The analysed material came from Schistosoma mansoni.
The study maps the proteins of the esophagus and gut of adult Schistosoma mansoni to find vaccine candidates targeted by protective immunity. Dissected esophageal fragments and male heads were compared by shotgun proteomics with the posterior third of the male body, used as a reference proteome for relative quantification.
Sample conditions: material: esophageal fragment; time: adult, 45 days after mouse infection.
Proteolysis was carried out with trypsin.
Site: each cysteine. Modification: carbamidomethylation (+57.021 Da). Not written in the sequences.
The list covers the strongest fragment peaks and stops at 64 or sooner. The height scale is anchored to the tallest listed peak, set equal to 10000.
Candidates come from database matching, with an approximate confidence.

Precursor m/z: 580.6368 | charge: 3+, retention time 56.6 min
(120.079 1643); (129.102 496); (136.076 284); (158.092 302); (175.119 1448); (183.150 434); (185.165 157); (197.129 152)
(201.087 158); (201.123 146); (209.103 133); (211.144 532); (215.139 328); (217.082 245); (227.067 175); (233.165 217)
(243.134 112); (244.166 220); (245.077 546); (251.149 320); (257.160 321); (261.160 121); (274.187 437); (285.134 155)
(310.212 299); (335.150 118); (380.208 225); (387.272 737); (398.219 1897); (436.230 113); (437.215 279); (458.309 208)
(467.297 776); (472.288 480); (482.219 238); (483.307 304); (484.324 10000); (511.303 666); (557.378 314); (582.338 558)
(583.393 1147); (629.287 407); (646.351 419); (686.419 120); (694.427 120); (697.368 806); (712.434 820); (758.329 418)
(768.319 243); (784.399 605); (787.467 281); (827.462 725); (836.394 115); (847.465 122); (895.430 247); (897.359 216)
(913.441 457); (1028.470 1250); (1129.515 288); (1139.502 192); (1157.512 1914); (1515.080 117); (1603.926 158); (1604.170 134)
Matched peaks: y1 +R 175.119, y2 +V 274.187, y3 +L 387.272, y4 +P 484.324, y5 +V 583.393, y6 +E 712.434, y7 +D 827.462, b2 +LF 261.160, b3 +H 398.219, b4 +L 511.303, b5 +A 582.338, b6 +D 697.368, b7 +S 784.399, b8 +E 913.441, b9 +D 1028.470, b10 +E 1157.512, y1-17 158.092, y2-17 257.160, y4-17 467.297, y6-18 694.427, b3-18 380.208, b8-18 895.430, b10-18 1139.502, a2 233.165, a4 483.307, a10 1129.515, int(PL-28) 183.150, int(VP) 197.129, int(PL) 211.144, int(SE) 217.082, int(ED-18) 227.067, int(ED) 245.077, int(HL) 251.149, int(FH) 285.134, int(VPL) 310.212, int(HLAD) 437.215, Imm-F 120.079
Best match: LFHLADSEDEVPLVR [99%]
Precursor mass error: -0.2 ppm
Intensity explained: 83%
Bond coverage: 13 of 14
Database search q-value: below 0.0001
From protein: Serine/threonine-protein phosphatase 4 regulatory subunit 4-like (A0A5K4F325)
Position in protein: 187-201
Species: Schistosoma mansoni
Measured neutral mass: 1738.889 Da
Order not fixed by the main ion series: L1-F2
Further peaks fit a co-eluting peptide: AHQVVEDGFEFFCR, 3+, precursor 580.93. Ions: b2 209.103, y2 335.150, b4 436.230, y3 482.219, y4 629.287, y5 758.329, b8 836.394